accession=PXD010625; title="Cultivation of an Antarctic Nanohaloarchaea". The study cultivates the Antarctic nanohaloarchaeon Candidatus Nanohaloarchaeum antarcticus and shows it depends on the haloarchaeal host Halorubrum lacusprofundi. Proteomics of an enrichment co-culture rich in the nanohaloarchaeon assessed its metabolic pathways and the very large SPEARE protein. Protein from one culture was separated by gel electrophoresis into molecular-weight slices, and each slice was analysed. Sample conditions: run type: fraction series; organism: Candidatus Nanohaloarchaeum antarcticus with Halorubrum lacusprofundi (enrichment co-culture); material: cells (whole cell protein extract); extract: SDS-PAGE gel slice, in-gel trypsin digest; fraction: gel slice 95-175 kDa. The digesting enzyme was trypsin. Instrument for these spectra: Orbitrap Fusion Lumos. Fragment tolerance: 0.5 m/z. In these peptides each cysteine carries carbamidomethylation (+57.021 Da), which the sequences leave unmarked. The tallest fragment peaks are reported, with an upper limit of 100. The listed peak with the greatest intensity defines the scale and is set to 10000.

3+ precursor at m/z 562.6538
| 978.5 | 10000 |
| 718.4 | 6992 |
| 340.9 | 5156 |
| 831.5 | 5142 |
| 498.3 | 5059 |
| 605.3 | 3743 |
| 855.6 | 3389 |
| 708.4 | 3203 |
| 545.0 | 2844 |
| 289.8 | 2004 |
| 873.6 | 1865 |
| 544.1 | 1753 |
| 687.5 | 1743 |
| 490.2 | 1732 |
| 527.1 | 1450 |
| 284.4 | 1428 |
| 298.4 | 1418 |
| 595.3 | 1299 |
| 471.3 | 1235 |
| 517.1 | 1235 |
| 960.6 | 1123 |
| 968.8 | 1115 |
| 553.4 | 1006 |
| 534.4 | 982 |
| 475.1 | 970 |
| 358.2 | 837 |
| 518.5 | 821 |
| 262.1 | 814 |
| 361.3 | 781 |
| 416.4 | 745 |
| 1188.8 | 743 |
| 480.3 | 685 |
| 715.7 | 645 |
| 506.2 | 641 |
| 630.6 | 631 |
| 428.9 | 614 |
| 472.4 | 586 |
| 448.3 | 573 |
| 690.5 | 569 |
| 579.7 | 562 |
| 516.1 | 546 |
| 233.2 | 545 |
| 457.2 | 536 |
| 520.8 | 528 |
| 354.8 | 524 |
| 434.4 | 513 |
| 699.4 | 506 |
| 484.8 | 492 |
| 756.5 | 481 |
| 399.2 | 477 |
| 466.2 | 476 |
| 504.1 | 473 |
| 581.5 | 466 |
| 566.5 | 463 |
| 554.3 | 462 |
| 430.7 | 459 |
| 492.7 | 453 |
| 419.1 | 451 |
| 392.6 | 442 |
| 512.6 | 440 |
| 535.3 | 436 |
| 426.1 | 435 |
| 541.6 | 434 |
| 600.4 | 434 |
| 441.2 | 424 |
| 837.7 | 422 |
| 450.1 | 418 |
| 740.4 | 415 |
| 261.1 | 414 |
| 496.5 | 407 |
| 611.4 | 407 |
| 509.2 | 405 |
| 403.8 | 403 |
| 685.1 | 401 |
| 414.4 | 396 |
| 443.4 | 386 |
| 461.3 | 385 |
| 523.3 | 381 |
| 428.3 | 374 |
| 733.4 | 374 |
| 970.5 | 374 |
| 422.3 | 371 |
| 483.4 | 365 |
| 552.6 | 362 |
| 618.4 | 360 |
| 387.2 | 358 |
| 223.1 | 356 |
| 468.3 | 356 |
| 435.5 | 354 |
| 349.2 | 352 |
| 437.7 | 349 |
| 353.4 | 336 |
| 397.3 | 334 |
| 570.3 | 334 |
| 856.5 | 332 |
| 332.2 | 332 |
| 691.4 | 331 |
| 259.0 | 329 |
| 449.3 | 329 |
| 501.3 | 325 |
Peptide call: VGVKNPLFLLDEVDK, 99%
Mods: none | Stretches of unproven order: V1-N5, D14-K15
Peak identities:
262.1 → y2
298.4 → b6^2
361.3 → y3
428.3 → b8^2
480.3 → b5-H2O
484.8 → b9^2
490.2 → y4
498.3 → b5
595.3 → b6
605.3 → y5
690.5 → b7-H2O
708.4 → b7
718.4 → y6
831.5 → y7
855.6 → b8
856.5 → b8 isotope
968.8 → b9
978.5 → y8